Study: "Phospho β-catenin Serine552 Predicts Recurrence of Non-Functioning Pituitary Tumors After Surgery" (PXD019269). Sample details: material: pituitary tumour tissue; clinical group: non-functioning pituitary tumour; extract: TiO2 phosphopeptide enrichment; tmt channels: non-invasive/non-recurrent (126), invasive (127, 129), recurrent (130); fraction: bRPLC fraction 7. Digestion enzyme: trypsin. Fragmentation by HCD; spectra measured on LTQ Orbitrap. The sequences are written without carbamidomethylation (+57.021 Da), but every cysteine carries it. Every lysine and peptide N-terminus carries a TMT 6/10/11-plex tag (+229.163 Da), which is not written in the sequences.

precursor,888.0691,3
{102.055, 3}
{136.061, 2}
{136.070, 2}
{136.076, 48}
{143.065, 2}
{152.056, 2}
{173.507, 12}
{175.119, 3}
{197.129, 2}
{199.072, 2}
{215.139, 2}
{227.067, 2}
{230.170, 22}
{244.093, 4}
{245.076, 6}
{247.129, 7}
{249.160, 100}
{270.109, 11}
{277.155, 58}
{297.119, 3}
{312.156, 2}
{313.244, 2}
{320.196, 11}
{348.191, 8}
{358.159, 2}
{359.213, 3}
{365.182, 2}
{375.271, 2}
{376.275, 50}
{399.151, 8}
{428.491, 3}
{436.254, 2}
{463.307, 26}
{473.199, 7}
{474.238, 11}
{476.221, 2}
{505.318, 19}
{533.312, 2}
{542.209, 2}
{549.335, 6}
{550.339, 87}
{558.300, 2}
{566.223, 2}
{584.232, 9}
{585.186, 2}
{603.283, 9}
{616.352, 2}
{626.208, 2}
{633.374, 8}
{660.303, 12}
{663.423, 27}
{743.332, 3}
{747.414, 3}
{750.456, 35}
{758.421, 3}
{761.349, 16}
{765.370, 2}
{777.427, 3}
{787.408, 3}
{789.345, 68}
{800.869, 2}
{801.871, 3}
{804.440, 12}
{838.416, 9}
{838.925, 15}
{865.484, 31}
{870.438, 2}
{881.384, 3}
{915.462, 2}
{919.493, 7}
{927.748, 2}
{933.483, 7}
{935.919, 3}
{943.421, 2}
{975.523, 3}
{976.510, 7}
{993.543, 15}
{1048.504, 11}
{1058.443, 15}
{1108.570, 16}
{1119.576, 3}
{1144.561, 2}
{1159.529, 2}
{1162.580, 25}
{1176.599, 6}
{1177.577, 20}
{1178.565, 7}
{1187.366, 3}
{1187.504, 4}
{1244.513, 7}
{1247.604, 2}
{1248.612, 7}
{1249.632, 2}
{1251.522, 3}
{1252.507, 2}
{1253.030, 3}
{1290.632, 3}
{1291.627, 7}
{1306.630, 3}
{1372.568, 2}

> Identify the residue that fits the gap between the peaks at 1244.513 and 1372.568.
They sit 128.055 apart, and that matches glutamine (Q) (residue mass 128.059).

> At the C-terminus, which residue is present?
It is lysine (K).

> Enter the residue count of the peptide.
The peptide has 20 residues.

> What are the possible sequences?
- EDEGEPGDEGQLEDEGNQEK - 0.99

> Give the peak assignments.
Imm-E 102.055, cleaved tag 230.170, int(PGD) 270.109, int(LED) 358.159, b1 359.213, y1 376.275, int(EPGD) 399.151, b2 474.238, y2 505.318, int(PGDEGQ) 584.232, b3 603.283, y3-NH3 616.352, y3 633.374, b4 660.303, y4 747.414, a5 761.349, y5-NH3 787.408, b5 789.345, y5 804.440, y6-H2O 915.462, y6 933.483, b7 943.421, y7 1048.504, b8 1058.443, y8-H2O 1159.529, b9 1187.504, b10 1244.513, y9 1290.632, b11 1372.568

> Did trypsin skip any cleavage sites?
Count: 0.

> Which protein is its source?
Transcription elongation factor A protein-like 5 (TCEAL5, Q5H9L2), residues 55 to 74.